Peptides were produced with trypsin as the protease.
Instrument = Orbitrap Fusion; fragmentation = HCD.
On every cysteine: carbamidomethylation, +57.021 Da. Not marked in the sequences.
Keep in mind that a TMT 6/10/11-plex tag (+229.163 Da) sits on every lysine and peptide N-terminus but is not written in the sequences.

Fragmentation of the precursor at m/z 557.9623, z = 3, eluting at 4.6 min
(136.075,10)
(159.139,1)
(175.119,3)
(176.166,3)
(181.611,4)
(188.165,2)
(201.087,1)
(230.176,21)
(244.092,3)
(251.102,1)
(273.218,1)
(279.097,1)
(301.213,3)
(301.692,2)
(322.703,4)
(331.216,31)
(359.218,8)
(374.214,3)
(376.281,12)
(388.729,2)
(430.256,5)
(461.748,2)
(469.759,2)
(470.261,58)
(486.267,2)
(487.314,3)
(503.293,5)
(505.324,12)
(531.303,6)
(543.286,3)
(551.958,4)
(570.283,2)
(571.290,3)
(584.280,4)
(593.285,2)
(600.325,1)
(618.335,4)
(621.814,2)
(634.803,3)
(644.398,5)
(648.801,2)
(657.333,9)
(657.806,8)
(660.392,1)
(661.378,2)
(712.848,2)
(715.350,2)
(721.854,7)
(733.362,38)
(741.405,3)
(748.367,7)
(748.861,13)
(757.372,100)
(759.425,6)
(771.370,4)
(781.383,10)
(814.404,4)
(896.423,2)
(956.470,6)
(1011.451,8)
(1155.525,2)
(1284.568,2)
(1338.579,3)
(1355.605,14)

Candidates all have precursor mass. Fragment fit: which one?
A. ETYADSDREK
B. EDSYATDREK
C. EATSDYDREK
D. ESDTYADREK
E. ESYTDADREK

C (EATSDYDREK).

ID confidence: 99%
Labelled peaks:
376.281	y1 +K
505.324	y2 +E
331.216	y3++ +R
388.729	y4++ +D
470.261	y5++ +Y
571.290	y7++ +SD
621.814	y8++ +T
657.333	y9++ +A
359.218	b1 +E
430.256	b2 +A
531.303	b3 +T
618.335	b4 +S
733.362	b5 +D
896.423	b6 +Y
1011.451	b7 +D
584.280	b8++ +R
648.801	b9++ +E
487.314	y2-H2O
644.398	y3-NH3
322.703	y3-NH3++
759.425	y4-NH3
461.748	y5-NH3++
600.325	b4-H2O
715.350	b5-H2O
551.958	prec-H2O+++
251.102	internal DY-CO
279.097	internal DY
136.075	imm(Y)